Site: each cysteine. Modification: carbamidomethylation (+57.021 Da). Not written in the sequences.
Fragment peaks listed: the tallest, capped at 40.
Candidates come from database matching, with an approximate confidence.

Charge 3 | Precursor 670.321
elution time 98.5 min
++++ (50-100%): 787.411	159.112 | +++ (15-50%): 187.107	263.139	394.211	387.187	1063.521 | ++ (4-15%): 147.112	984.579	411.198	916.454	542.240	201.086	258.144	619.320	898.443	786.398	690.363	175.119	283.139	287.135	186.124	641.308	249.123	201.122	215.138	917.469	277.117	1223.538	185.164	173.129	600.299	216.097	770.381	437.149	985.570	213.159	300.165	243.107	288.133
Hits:
  SVAEITNACFEPANQMVK 99%
Modifications: only the fixed ones
Chemical formula: C85H137N23O29S2
Calculated mass: 2007.9394 Da
Intensity explained: 79%
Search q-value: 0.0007
Observed mass: 2007.941 Da
Specificity: one end was not made by the enzyme
Order not fixed by the main ion series: I5-A8, N14-V17
Ions assigned: y1 (147.112); a2 (159.112); b2 (187.107); AE internal (201.086); IT internal (215.138); TN internal (216.097); NQ internal (243.107); FE-CO internal (249.123); b3 (258.144); FE internal (277.117); PAN internal (283.139); TNA internal (287.135); b4 (387.187); y7++ (394.211); PANQ internal (411.198); CFE internal (437.149); PANQM internal (542.240); y5 (619.320); y17+++ (641.308); y6 (690.363); y7-NH3 (770.381); b8 (786.398); y7 (787.411); y8-H2O (898.443); y8 (916.454); y9 (1063.521)

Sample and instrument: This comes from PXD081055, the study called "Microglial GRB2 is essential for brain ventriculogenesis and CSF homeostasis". Derived from Mus musculus. The study asks how loss of the adaptor protein GRB2 in microglia affects brain development and cerebrospinal fluid homeostasis. Whole brains from control (Grb2 fl/fl) mice and hydrocephalic mice with microglia-specific Grb2 deletion (Cx3cr1-Cre Grb2 fl/fl) were compared by label-free proteomics. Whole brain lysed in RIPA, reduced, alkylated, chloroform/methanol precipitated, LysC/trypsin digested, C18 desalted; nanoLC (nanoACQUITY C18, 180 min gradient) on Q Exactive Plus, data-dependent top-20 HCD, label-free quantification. The sample: material: whole brain; genotype: wild type (Grb2 fl/fl control). Proteolysis: trypsin. Instrument used: Q Exactive Plus. Fragmentation used: HCD.